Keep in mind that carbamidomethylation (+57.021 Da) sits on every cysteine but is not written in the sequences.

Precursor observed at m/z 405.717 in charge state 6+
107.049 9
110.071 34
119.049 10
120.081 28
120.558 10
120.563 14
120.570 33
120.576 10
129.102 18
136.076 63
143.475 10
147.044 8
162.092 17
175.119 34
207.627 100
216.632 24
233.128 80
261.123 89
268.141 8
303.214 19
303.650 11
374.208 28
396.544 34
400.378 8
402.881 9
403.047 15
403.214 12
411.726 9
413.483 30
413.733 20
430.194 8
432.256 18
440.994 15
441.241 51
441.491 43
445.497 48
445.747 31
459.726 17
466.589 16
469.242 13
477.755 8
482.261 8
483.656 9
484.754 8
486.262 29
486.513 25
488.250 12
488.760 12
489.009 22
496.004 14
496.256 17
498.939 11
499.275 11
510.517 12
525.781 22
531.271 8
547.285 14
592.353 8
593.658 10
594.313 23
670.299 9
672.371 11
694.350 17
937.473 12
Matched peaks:
mz,ion
175.12,y1
303.21,y2
432.26,y3
216.63,y3²⁺
547.29,y4
694.35,y5
411.73,y6²⁺
937.47,y7
469.24,y7²⁺
525.78,y8²⁺
594.31,y9²⁺
396.54,y9³⁺
466.59,y11³⁺
498.94,y12³⁺
593.66,y14³⁺
261.12,b2
374.21,b3
488.25,b4
207.63,y3-H2O²⁺
403.21,y6-NH3²⁺
459.73,b7-NH3²⁺
162.09,a1
233.13,a2
402.88,prec-NH3⁶⁺
110.07,Imm-H
120.08,Imm-F
136.08,Imm-Y
403.05,prec-NH3⁶⁺ M+1
499.28,y12³⁺ M+1
Best candidate: [+26.0157]-YALNYQRPPLHIDKFDEKR
Match confidence: probable
PTMs: an acetaldehyde adduct on the N-terminus; Theoretical neutral mass: 2428.2652 Da; Matched intensity: 57%; Bond coverage: 15 of 18; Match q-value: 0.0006; Protein: Mitotic chromosome and X-chromosome-associated protein mix-1 (mix-1, Q09591); Residues: 507-525; Taxon: Caenorhabditis elegans; Order taken from the database: Y1-A2, Q6-R7, P9-L10

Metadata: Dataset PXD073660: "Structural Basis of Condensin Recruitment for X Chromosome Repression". Sample organism: Caenorhabditis elegans. Sample details: treatment: BS3 cross-linking; dose: 0.5 mM BS3; extract: in-gel trypsin digest of cross-linked bands. Proteolysis: trypsin. The mass spectrometer used for acquisition was Orbitrap Ascend.